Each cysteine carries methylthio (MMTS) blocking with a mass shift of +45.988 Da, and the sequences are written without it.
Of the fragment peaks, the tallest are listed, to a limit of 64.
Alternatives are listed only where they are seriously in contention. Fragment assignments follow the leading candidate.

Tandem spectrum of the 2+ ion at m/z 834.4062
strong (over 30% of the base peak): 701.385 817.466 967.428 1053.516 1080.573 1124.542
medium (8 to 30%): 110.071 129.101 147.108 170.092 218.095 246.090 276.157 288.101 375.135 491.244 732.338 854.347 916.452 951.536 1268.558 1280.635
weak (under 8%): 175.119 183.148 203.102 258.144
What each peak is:
276.157 y2
491.244 y4
701.385 y6
951.536 y8
1080.573 y9
246.090 b2
375.135 b3
854.347 b7
967.428 b8
129.101 y1-H2O
258.144 y2-H2O
218.095 a2
110.071 immonium H
Call: NMENVEHLPLSQEK (very strong, 99%)
Theoretical neutral mass: 1666.7985 Da | Backbone bonds with an ion: 8 of 13 | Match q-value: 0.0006 | Measured neutral mass: 1666.798 Da | Stretches of unproven order: N1-M2, N4-V5, P9-L10, S11-Q12, E13-K14

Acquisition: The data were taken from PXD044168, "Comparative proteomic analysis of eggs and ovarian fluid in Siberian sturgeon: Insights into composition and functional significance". In terms of species, the sample is from Acipenser baerii. Enzyme used for proteolysis: trypsin. Which instrument? Orbitrap Exploris 480.